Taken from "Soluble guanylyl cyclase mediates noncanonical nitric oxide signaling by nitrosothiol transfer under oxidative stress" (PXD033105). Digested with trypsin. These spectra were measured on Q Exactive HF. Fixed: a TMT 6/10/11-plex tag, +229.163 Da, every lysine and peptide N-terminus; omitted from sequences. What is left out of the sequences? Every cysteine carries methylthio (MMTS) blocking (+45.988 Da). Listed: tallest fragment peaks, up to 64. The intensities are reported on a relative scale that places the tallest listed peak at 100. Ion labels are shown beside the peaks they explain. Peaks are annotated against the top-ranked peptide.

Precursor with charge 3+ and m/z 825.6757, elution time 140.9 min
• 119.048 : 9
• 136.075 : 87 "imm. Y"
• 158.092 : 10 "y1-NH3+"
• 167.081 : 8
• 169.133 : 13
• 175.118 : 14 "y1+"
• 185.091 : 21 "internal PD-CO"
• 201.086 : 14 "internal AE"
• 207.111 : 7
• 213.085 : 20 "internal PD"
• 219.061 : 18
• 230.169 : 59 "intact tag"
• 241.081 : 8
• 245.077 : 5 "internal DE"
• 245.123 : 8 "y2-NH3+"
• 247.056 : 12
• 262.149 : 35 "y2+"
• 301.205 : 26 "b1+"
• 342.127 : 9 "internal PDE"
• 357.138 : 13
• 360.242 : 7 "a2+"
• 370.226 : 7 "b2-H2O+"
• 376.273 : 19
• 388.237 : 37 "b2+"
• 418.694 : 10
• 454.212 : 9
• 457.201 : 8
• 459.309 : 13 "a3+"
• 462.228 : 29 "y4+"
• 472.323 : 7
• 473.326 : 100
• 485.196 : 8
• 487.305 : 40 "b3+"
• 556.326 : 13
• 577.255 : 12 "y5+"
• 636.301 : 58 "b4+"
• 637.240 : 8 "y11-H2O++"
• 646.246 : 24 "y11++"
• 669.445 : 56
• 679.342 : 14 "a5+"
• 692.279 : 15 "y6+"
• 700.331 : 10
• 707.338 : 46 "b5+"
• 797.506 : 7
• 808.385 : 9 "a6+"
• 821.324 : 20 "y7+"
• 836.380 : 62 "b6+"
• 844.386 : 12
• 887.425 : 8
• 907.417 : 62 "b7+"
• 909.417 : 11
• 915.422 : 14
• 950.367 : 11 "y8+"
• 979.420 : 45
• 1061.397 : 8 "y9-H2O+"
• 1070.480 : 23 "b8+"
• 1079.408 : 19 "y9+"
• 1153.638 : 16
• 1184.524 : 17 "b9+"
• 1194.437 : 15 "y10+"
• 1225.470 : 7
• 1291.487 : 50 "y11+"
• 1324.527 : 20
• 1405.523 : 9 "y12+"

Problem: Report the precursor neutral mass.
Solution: 2474.005 Da, where the mass equals 3 times (m/z − 1.00728).

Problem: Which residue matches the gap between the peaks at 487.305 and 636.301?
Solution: The gap is 148.996, which matches cysteine (C) with methylthio (MMTS) blocking, residue mass 148.997.

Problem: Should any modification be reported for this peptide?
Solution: No modification to report.

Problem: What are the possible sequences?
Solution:
  ASVCAEAYNPDEEEDDAESR (confidence 0.99)

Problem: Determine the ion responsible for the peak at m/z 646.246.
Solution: Ion y11++ is the peak at m/z 646.246: the last 11 residues (PDEEEDDAESR), charge 2+.